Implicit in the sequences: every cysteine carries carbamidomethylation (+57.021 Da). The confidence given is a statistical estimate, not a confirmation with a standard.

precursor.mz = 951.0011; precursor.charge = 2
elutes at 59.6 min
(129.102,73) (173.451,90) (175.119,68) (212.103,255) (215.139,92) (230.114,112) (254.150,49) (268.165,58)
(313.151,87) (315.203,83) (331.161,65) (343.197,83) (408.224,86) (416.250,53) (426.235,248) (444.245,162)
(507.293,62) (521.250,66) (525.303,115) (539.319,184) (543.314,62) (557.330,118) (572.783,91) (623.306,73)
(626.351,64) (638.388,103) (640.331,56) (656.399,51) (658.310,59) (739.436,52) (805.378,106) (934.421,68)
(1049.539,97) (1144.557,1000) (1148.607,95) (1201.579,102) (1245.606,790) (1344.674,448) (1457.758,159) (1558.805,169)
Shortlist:
- GTAITLVTPIEFHSMQR [99%]
Formula: C84H137N23O25S
Share of listed intensity explained: 80%
Cleavages seen: 11 of 16
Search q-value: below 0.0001
Species: Sulfurospirillum multivorans
Observed mass: 1899.988 Da
Residues the ladder does not order: G1-A3, P9-I10, S14-Q16
Identified fragments:
* 175.119 = y1
* 212.103 = b3-18
* 215.139 = int IT
* 230.114 = b3
* 315.203 = a4
* 343.197 = b4
* 416.250 = a5
* 426.235 = b5-18
* 444.245 = b5
* 521.250 = y4
* 539.319 = b6-18
* 557.330 = b6
* 572.783 = y9^2
* 623.306 = y10^2
* 638.388 = b7-18
* 656.399 = b7
* 658.310 = y5
* 739.436 = b8-18
* 805.378 = y6
* 934.421 = y7
* 1144.557 = y9
* 1245.606 = y10
* 1344.674 = y11
* 1457.758 = y12
* 1558.805 = y13

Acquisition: The study covers Sulfurospirillum multivorans and Sulfurospirillum cavolei NBRC 109482. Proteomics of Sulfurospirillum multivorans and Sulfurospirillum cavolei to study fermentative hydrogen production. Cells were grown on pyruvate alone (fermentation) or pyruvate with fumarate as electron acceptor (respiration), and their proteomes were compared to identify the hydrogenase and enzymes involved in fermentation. Protease: trypsin. Data were collected with HCD fragmentation on Orbitrap Fusion.